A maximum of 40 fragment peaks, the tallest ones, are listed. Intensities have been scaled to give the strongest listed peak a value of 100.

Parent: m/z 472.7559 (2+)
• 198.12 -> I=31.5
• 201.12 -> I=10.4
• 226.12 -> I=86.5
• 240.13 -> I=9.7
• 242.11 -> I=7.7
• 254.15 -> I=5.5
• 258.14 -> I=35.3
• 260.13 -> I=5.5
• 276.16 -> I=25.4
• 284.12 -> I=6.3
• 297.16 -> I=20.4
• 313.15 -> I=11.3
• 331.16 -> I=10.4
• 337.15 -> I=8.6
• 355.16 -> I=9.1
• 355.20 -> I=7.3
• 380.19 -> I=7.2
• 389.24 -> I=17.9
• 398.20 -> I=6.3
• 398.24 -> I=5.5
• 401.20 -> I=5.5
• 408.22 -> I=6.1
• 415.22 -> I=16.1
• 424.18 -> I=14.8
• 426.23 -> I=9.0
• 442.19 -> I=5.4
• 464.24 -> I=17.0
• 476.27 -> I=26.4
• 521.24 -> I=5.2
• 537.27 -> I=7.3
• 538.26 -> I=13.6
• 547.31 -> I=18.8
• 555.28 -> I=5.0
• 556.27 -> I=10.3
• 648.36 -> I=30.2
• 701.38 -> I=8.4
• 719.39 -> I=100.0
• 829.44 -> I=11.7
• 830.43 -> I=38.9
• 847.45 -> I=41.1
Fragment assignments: 276.16 [y2 +EK]; 389.24 [y3 +L]; 476.27 [y4 +S]; 547.31 [y5 +A]; 648.36 [y6 +T]; 719.39 [y7 +A]; 847.45 [y8 +Q]; 226.12 [b2 +PQ]; 297.16 [b3 +A]; 398.20 [b4 +T]; 556.27 [b6 +AS]; 258.14 [y2-H2O]; 701.38 [y7-H2O]; 829.44 [y8-H2O]; 830.43 [y8-NH3]; 415.22 [y8-H2O++]; 380.19 [b4-H2O]; 538.26 [b6-H2O]; 198.12 [a2]; 464.24 [precursor-NH3++]; 201.12 [internal-SL]; 242.11 [internal-TAS-H2O]; 260.13 [internal-TAS]; 331.16 [internal-ATAS]; 401.20 [internal-ASLE]
Putative IDs:
1. PQATASLEK (99%)
Chemical formula: C40H69N11O15; Error: -0.2 ppm; Share of listed intensity explained: 84%; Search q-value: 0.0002; Protein: Chlorosome protein I (csmI, O68988); Species: Chlorobaculum tepidum; Observed mass: 943.497 Da

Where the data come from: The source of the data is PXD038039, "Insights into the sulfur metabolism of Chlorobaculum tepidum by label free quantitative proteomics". The biological material was derived from Chlorobaculum tepidum TLS. Conditions of this sample: material: whole cell lysate; time: 40 hours post incubation. Digest: trypsin. Fragmentation | HCD.